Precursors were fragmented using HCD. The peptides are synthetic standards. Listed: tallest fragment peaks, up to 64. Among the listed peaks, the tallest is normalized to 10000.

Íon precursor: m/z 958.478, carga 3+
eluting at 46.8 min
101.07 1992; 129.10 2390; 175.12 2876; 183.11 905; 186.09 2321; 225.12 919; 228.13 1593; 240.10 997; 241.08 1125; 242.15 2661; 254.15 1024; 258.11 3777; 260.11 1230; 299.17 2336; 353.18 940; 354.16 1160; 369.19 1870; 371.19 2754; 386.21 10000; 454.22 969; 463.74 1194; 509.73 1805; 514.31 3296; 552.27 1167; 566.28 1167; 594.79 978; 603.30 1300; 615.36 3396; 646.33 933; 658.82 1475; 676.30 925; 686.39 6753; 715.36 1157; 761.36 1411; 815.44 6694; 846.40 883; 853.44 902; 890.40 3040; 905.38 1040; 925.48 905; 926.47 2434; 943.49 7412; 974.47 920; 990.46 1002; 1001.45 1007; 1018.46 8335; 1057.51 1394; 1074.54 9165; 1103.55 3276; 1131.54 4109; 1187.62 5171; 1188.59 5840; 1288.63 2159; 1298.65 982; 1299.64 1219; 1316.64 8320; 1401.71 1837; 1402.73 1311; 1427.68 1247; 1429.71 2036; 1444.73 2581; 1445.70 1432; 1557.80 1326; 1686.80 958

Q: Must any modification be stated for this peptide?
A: No modification to report.

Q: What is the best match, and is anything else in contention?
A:
1) LNDFRDEQIGQLQELMQEATKPNR (high, 99%)

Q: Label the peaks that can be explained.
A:
101.07 → Q immonium
175.12 → y1
186.09 → int. GQ
228.13 → b2
240.10 → int. EQ-H2O
242.15 → int. QI
258.11 → int. EQ
260.11 → int. MQ
299.17 → int. QIG
353.18 → int. EQI-H2O
369.19 → y3-NH3
371.19 → int. EQI
386.21 → y3
463.74 → y8-NH3++
509.73 → b8++
514.31 → y4
566.28 → b9++
594.79 → b10++
615.36 → y5
646.33 → b5
658.82 → b11++
686.39 → y6
715.36 → b12++
761.36 → b6
815.44 → y7
890.40 → b7
925.48 → y8-H2O
926.47 → y8-NH3
943.49 → y8
990.46 → a8
1018.46 → b8
1057.51 → y9-NH3
1074.54 → y9
1103.55 → a9
1131.54 → b9
1187.62 → y10
1298.65 → y11-H2O
1299.64 → y11-NH3
1401.71 → a12
1427.68 → y12-NH3
1429.71 → b12
1444.73 → y12
1557.80 → y13
1686.80 → b14

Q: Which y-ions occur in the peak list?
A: y1, y3, y4, y5, y6, y7, y8, y9, y10, y12 and y13.

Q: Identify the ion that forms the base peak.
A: That's y3 at m/z 386.21, in other words the last 3 residues (PNR), charge 1+.

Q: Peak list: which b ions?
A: b2, b5, b6, b7, b8, b9, b10, b11, b12 and b14.